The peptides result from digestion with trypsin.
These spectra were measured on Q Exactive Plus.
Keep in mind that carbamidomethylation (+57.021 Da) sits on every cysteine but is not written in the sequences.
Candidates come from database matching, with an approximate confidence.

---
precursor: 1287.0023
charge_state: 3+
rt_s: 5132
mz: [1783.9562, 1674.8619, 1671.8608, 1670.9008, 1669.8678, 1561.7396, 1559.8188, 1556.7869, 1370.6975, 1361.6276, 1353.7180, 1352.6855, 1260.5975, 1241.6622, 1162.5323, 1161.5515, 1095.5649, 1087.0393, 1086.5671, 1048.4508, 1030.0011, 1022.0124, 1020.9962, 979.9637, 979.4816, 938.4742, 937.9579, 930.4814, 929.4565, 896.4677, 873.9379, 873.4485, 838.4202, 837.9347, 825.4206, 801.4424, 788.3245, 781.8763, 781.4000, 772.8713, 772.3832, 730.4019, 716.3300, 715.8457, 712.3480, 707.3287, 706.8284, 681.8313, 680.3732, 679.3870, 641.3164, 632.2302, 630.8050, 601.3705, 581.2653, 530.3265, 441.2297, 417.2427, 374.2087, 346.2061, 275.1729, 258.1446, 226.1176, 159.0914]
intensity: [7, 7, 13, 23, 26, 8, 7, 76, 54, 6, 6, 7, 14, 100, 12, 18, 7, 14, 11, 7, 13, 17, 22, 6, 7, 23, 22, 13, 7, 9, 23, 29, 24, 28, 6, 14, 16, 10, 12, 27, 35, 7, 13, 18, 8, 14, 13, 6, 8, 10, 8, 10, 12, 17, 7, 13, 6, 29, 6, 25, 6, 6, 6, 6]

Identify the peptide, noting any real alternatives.
RPASNM[Oxidation]DPYIVTSLLAETTLLWEPTLEAEALAAQK (prob. 0.99)

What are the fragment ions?
* 159.0914 = immonium W
* 258.1446 = y2-NH3
* 275.1729 = y2
* 346.2061 = y3
* 417.2427 = y4
* 441.2297 = internal EPTL
* 530.3265 = y5
* 581.2653 = b10^2
* 601.3705 = y6
* 630.8050 = b11^2
* 632.2302 = internal PASNM[Oxidation]D
* 715.8457 = b13-H2O^2
* 716.3300 = b13-NH3^2
* 730.4019 = y7
* 772.3832 = b14-H2O^2
* 772.8713 = b14-NH3^2
* 781.4000 = b14^2
* 788.3245 = b7
* 801.4424 = y8
* 837.9347 = b15^2
* 873.4485 = b16^2
* 929.4565 = b17-NH3^2
* 930.4814 = y9
* 937.9579 = b17^2
* 979.4816 = b18-H2O^2
* 979.9637 = b18-NH3^2
* 1030.0011 = b19-H2O^2
* 1048.4508 = b9
* 1086.5671 = b20-H2O^2
* 1087.0393 = b20-NH3^2
* 1095.5649 = b20^2
* 1161.5515 = b10
* 1241.6622 = y12
* 1260.5975 = b11
* 1352.6855 = y13-H2O
* 1361.6276 = b12
* 1370.6975 = y13
* 1556.7869 = y14
* 1561.7396 = b14
* 1669.8678 = y15
* 1674.8619 = b15